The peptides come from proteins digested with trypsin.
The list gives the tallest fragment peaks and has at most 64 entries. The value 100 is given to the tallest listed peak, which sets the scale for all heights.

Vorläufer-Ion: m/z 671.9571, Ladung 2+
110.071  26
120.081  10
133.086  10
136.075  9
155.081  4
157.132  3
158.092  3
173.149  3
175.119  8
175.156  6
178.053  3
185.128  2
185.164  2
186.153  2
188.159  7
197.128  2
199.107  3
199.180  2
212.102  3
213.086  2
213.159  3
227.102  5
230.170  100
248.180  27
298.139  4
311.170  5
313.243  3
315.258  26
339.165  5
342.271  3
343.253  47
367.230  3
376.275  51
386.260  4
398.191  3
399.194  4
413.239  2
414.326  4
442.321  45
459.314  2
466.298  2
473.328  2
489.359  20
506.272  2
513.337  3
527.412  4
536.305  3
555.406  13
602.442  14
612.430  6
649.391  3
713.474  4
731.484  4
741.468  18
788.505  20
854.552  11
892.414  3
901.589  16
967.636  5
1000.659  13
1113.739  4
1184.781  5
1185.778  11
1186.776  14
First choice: [+229.1629]-IVIGELLK[+229.1629]
Confidence: 0.99
Modifications: a TMT 6/10/11-plex tag on the N-terminus and a TMT 6/10/11-plex tag on K8 | Monoisotopic mass: 1341.9001 Da | Cleavages seen: 7 of 7 | Neutral mass: 1341.900 Da
Peak labels:
- tag ion, 230.170
- y1, 376.275
- b1, 343.253
- b2, 442.321
- a1, 315.258
- y5, 788.505
- y2, 489.359
- b5, 741.468
- y6, 901.589
- y3, 602.442
- b3, 555.406
- y7, 1000.659
- b6, 854.552
- b4, 612.430
- b7, 967.636
- a2, 414.326
- y4, 731.484
- y4-H2O, 713.474
- a3, 527.412
- internal-VI, 213.159
- internal-VI-CO, 185.164
- internal-IGEL, 413.239